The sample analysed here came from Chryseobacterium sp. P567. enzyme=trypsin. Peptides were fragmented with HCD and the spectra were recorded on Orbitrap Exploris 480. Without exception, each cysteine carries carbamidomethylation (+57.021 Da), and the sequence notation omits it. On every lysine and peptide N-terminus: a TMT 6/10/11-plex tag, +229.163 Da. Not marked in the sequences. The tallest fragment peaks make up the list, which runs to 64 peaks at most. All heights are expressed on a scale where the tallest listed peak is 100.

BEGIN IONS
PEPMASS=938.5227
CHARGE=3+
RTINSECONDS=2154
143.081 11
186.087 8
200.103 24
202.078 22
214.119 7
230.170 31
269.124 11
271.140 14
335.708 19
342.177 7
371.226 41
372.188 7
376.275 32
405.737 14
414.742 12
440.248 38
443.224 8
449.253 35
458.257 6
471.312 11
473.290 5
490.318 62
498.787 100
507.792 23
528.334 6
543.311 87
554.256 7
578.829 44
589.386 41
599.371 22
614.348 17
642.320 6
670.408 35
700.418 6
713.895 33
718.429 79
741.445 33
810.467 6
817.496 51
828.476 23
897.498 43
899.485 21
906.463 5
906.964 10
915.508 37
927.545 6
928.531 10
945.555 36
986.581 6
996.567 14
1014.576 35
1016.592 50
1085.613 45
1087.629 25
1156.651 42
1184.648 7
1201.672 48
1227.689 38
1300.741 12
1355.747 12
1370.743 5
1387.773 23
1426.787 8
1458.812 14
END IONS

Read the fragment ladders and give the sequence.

The precursor has m/z 938.5227 and charge 3+, which gives a neutral mass of 2812.546 Da.

The y series goes from the C-terminus, and its starting value is water plus a proton (19.018):
y1 376.275: +357.257 = K(+229.16)
y2 490.318: +114.043 = N
y3 589.386: +99.068 = V
y4 718.429: +129.043 = E
y5 817.496: +99.067 = V
y6 945.555: +128.059 = Q
y7 1016.592: +71.037 = A
y8 1087.629: +71.037 = A
y9 1201.672: +114.043 = N
y10 1300.741: +99.069 = V
y11 1387.773: +87.032 = S
y12 1458.812: +71.039 = A
Delta (MH+ - last y): 1354.74 = an unassigned stretch

b ions: N-terminus first, starting mass one proton (1.007):
b 471.312: +470.305 = a gap (could be L/I + Q, after taking off the terminal +229.16, in either order)
b 528.334: +57.022 = G
b 599.371: +71.037 = A
b 670.408: +71.037 = A
b 741.445: +71.037 = A
b 828.476: +87.031 = S
b 915.508: +87.032 = S
b 1014.576: +99.068 = V
b 1085.613: +71.037 = A
b 1156.651: +71.038 = A
b 1227.689: +71.038 = A
b 1355.747: +128.058 = Q
b 1426.787: +71.040 = A

Together the steps give (470.305 Da)GAAASSVAAAQASVNAAQVEVNK, with each open stretch written as its mass.

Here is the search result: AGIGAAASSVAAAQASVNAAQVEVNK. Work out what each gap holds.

470.305 Da is (tmt)-AGI, whose residues add up to 470.306.
Whole peptide: calculated 2812.545 Da, measured 2812.546.

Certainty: very high
Fragment matches: y4 (718.429) | y2 (490.318) | y5 (817.496) | y7 (1016.592) | y9 (1201.672) | b11 (1085.613) | b9-H2O (897.498) | b12 (1156.651) | y3 (589.386) | b13 (1227.689) | b9 (915.508) | y6 (945.555) | b10 (1014.576) | b6 (670.408) | b7 (741.445) | y1 (376.275) | cleaved tag (230.170) | y8 (1087.629) | int. AQ (200.103) | b8 (828.476) | y11 (1387.773) | b5 (599.371) | b10-H2O (996.567) | int. AAQ (271.140) | y12 (1458.812) | b14 (1355.747) | y10 (1300.741) | b3 (471.312) | int. AA (143.081) | y6-NH3 (928.531) | int. NA (186.087) | b15 (1426.787) | int. VN (214.119) | y9-NH3 (1184.648) | int. ASVN (372.188) | int. AAAQ (342.177) | b4 (528.334) | y4-H2O (700.418) | b8-H2O (810.467) | y6-H2O (927.545) | a10 (986.581) | y11-NH3 (1370.743)